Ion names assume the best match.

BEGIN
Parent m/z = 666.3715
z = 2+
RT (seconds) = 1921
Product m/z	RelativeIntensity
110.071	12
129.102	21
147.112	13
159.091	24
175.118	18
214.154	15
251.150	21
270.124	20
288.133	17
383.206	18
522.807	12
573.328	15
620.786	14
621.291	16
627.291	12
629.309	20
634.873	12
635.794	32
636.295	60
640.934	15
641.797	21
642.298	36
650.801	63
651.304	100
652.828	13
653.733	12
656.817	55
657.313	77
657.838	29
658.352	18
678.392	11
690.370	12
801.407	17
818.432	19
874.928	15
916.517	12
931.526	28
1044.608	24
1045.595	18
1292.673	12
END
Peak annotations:
| m/z | ion |
|---|---|
| 147.112 | y1 +K |
| 690.370 | y6 |
| 818.432 | y7 +Q |
| 931.526 | y8 +L |
| 1044.608 | y9 +L |
| 522.807 | y9^2+ |
| 573.328 | y10^2+ +T |
| 288.133 | b2 +WT |
| 129.102 | y1-H2O |
| 801.407 | y7-NH3 |
| 270.124 | b2-H2O |
| 383.206 | b3-H2O |
| 159.091 | Imm-W |
Suggested sequence: WTLLQEQKSAK
Posterior probability: 99%
Modifications: none
Formula: C60H98N16O18
Precursor mass error: +3.0 ppm
Matched intensity: 24%
Bond coverage: 6 of 10
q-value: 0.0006
Neutral mass: 1330.728 Da

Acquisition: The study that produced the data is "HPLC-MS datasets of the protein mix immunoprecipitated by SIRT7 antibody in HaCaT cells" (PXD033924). Sample origin: Homo sapiens. The digestion used trypsin. The instrument in this experiment was Orbitrap Fusion; ions were fragmented by HCD.